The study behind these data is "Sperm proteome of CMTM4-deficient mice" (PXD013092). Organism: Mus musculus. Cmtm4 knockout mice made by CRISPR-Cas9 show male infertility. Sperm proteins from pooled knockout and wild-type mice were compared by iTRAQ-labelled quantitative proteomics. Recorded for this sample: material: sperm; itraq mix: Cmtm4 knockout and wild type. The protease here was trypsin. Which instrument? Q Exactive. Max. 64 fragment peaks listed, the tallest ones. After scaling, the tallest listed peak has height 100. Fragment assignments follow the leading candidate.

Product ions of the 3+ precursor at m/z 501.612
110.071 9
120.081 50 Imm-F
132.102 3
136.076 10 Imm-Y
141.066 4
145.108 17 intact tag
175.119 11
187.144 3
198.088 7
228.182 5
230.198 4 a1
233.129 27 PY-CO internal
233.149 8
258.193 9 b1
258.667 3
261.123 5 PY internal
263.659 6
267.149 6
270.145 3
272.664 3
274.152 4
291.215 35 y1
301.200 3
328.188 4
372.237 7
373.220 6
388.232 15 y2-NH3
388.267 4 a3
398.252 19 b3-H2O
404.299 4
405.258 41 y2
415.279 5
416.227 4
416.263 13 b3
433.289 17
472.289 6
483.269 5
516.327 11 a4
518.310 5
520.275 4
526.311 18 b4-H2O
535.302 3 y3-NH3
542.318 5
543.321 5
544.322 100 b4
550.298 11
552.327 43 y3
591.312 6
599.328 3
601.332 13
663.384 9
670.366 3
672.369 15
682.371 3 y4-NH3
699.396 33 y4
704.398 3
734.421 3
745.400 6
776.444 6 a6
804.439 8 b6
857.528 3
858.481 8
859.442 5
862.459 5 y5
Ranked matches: {"[iTRAQ4plex]-LGTQPYFFNK[iTRAQ4plex]": "secure"}
Modifications: an iTRAQ 4-plex tag on the N-terminus and an iTRAQ 4-plex tag on K10; Calculated mass: 1501.8173 Da; Bond coverage: 8 of 9; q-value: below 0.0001; Organism: Mus musculus; Residues whose order the peaks leave open: G2-T3